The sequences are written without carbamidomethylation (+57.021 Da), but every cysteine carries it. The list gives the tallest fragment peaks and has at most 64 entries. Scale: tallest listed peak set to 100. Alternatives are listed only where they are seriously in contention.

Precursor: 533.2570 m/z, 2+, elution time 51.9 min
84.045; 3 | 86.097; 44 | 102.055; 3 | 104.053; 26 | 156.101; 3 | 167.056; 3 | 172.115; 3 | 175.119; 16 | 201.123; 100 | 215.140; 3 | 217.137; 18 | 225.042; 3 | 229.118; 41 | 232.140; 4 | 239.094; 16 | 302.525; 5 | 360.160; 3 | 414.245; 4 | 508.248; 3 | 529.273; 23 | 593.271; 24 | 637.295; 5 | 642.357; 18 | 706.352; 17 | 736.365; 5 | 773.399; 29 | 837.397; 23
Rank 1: DIMIDM(ox)VGR (confidence 85%); or DLMLDM(ox)VGR (confidence 10%)
PTMs: oxidation on M6 | Formula: C43H76N12O15S2 | Error: -0.0 ppm | Intensity explained: 84% | Bond coverage: 5 of 8 | Stretches of unproven order: D1-I2, D5-V7
Peak assignments (top candidate):
86.097,L/I immonium
104.053,M immonium
175.119,y1
201.123,a2
229.118,b2
232.140,y2
360.160,b3
414.245,y4-CH4SO
529.273,y5-CH4SO
593.271,y5
642.357,y6-CH4SO
706.352,y6
773.399,y7-CH4SO
837.397,y7

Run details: This one is from Microbacterium sp. The digest was prepared with trypsin. Run on Q Exactive HF.